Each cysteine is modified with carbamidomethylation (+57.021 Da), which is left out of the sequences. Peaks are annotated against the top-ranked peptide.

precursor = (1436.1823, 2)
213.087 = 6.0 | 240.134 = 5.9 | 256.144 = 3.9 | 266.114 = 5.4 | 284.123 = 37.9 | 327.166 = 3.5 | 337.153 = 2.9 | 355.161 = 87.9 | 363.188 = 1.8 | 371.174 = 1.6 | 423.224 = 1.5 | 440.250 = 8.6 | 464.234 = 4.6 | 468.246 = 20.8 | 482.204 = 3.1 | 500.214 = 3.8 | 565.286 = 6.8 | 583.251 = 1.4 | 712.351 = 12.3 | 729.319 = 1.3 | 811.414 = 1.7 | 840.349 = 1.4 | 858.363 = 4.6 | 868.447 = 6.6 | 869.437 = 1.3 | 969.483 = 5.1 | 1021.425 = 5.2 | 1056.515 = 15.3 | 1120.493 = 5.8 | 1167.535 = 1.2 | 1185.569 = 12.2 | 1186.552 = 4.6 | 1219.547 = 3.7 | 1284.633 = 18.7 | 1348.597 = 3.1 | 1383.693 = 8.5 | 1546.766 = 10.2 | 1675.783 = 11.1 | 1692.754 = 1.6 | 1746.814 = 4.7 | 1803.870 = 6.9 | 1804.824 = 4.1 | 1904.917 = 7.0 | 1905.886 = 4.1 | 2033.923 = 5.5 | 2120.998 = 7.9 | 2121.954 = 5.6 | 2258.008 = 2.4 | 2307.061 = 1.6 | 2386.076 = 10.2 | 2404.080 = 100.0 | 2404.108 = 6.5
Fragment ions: 213.087 is b2; 240.134 is internal-PAA; 266.114 is b3-H2O; 284.123 is b3; 327.166 is a4; 337.153 is b4-H2O; 355.161 is b4; 363.188 is y3; 371.174 is internal-PWS; 440.250 is a5; 464.234 is y4; 468.246 is b5; 500.214 is internal-PWSE; 565.286 is y5; 712.351 is y6; 811.414 is y7; 868.447 is y8; 969.483 is y9; 1056.515 is y10; 1167.535 is y11-H2O; 1185.569 is y11; 1284.633 is y12; 1383.693 is y13; 1546.766 is y14; 1675.783 is y15; 1746.814 is y16; 1803.870 is y17; 1904.917 is y18; 2033.923 is y19; 2120.998 is y20; 2307.061 is b22; 2386.076 is y22-H2O; 2404.108 is y22
Assignment: DPAAIPWSETGAEYVVESTGVFTTTDK
Confidence: secure, 99%
Monoisotopic mass: 2870.3498 Da
Share of listed intensity explained: 69%
Cleavages seen: 22 of 26
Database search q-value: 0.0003
Measured neutral mass: 2870.350 Da

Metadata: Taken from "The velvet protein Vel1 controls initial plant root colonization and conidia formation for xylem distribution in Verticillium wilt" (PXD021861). Taxonomy: Verticillium dahliae JR2. Sample conditions: strain: JR2; material: mycelium; medium: potato dextrose medium; time: 72 h growth; extract: GFP-Trap affinity pull-down. The digesting enzyme was trypsin. Instrument = Q Exactive HF. The peak lists were processed by MaxQuant, which moves fragments of known charge to their 1+ m/z.